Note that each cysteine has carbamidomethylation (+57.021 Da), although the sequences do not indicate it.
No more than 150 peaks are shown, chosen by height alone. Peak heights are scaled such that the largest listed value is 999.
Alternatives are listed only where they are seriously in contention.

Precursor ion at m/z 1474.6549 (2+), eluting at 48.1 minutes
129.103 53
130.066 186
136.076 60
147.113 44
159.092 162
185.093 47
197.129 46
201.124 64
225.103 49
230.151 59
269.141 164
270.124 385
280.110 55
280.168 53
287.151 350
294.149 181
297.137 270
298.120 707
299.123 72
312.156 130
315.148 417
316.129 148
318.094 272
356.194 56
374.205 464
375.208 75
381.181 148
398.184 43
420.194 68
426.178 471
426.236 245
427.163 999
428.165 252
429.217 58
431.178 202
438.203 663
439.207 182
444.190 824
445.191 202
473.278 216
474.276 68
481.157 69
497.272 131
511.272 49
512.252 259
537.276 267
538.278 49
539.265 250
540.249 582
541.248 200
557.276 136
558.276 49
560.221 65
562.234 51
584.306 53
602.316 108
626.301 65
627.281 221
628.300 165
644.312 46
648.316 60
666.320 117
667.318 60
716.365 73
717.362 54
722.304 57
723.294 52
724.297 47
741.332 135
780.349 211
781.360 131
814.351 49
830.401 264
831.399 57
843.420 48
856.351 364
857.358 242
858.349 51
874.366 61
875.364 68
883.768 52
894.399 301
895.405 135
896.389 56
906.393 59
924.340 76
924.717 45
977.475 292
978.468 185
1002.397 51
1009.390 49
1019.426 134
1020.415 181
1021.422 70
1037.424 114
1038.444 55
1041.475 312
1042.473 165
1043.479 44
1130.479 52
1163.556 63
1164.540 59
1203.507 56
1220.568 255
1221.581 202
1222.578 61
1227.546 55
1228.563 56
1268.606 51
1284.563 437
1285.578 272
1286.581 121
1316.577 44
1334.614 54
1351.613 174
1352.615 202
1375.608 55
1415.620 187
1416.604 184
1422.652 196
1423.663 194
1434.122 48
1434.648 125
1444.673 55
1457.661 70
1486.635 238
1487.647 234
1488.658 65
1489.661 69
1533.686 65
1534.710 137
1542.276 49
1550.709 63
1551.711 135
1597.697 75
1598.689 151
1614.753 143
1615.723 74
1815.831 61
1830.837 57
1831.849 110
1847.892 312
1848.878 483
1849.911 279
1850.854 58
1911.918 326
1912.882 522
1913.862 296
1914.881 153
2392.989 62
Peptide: QWEISDDYPSLQAMGWFNNEVGSM[Oxidation]K [confident]
PTMs: oxidation on M24; Molecular formula: C130H186N32O43S2; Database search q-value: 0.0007; Protein's organism: Homo sapiens; Measured neutral mass: 2947.295 Da
Fragment ions: y1 = 147.113, y2 = 294.149, y3 = 381.181, y4 = 438.203, y5 = 537.276, y6 = 666.320, y7 = 780.349, y8 = 894.399, y9 = 1041.475, y10 = 1227.546, y11 = 1284.563, y12 = 1415.620, y13 = 1486.635, y17 = 1911.918, b2 = 315.148, b3 = 444.190, b4 = 557.276, b5 = 644.312, b7 = 874.366, b8 = 1037.424, b11 = 1334.614, b13 = 1533.686, y1-H2O = 129.103, y2-CH4SO = 230.151, y4-CH4SO = 374.205, y4-H2O = 420.194, y6-CH4SO = 602.316, y6-H2O = 648.316, y7-CH4SO = 716.365, y8-CH4SO = 830.401, y9-CH4SO = 977.475, y10-CH4SO = 1163.556, y11-CH4SO = 1220.568, y12-CH4SO = 1351.613, y13-CH4SO = 1422.652, y14-CH4SO = 1550.709, y14-NH3 = 1597.697, y17-CH4SO = 1847.892, b2-H2O = 297.137, b2-NH3 = 298.120, b3-H2O = 426.178, b3-NH3 = 427.163, b4-H2O = 539.265, b4-NH3 = 540.249, b5-H2O = 626.301, b5-NH3 = 627.281, b6-H2O = 741.332, b7-H2O = 856.351, b8-H2O = 1019.426, b8-NH3 = 1020.415, b10-H2O = 1203.507, b11-H2O = 1316.577, b12-H2O = 1444.673, a2 = 287.151, int. PS = 185.093, int. IS = 201.124, int. WE = 316.129, int. SDD = 318.094, int. PSLQ = 426.236, int. WEI = 429.217, int. ISDD = 431.178, int. EISD = 445.191, int. SDDY = 481.157, int. PSLQA = 497.272, imm Y = 136.076, imm W = 159.092, b2-NH3+i = 299.123, y4-CH4SO+i = 375.208, b3-NH3+i = 428.165, y4+i = 439.207, y5+i = 538.278, b4-NH3+i = 541.248, b4+i = 558.276, y6+i = 667.318, y7-CH4SO+i = 717.362, y8-CH4SO+i = 831.399, b7-H2O+i = 857.358, b7+i = 875.364, y8+i = 895.405, b8-NH3+i = 1021.422, y9+i = 1042.473, y9+2i = 1043.479, y11-CH4SO+i = 1221.581, y11-CH4SO+2i = 1222.578, y12-CH4SO+i = 1352.615, y13-CH4SO+i = 1423.663, y13+i = 1487.647, y13+2i = 1488.658, y13+3i = 1489.661

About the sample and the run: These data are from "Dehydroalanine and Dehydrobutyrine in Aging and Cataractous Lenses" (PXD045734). Derived from Homo sapiens. The digestion used trypsin. Measured on Q Exactive (HCD).